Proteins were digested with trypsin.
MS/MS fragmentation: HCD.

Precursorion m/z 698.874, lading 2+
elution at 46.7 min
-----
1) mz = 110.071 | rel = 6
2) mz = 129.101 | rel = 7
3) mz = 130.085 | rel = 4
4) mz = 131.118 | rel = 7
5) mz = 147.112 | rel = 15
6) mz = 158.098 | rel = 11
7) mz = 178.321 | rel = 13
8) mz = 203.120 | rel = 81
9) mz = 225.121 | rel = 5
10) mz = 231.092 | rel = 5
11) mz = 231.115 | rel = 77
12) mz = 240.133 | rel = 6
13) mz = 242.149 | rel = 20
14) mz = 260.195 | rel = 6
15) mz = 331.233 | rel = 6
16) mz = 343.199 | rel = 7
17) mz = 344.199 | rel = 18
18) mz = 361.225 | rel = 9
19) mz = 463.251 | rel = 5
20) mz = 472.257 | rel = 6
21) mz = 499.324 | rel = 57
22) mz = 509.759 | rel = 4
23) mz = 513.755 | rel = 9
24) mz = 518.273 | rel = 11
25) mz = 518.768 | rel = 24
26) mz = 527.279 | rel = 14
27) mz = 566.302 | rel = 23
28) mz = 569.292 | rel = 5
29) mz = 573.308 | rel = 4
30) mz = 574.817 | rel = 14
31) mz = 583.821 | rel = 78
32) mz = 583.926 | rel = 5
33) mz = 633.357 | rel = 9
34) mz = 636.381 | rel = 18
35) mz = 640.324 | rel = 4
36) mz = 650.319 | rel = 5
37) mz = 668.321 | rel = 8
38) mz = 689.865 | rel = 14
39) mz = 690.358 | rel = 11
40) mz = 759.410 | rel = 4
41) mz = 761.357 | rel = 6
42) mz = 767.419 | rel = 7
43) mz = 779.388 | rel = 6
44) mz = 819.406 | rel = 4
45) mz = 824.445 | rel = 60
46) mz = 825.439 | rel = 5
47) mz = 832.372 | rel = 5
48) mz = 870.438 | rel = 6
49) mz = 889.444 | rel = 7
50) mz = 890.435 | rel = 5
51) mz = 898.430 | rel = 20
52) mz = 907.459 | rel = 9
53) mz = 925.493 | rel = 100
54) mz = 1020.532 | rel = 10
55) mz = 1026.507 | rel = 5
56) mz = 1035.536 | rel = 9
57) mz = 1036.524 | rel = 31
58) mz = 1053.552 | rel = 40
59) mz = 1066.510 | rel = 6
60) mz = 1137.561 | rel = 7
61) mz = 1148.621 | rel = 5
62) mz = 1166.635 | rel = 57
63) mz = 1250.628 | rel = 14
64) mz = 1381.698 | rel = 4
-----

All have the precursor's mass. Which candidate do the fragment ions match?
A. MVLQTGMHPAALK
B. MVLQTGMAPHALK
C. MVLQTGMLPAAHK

The answer is MVLQTGMHPAALK, option A.

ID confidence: firm
Annotated peaks:
110.071	H immonium
129.101	y1-H2O
130.085	y1-NH3
147.112	y1
203.120	a2
231.115	b2
240.133	internal PAA
242.149	internal LQ
260.195	y2
331.233	y3
343.199	internal LQT
344.199	b3
463.251	y9^2
472.257	b4
499.324	y5
518.273	y10-H2O^2
518.768	y10-NH3^2
527.279	y10^2
573.308	b5
574.817	y11-H2O^2
583.821	y11^2
633.357	y12^2
636.381	y6
689.865	p-H2O^2
690.358	p-NH3^2
761.357	b7
767.419	y7
824.445	y8
898.430	b8
925.493	y9
1035.536	y10-H2O
1036.524	y10-NH3
1053.552	y10
1066.510	b10
1137.561	b11
1148.621	y11-H2O
1166.635	y11
1250.628	b12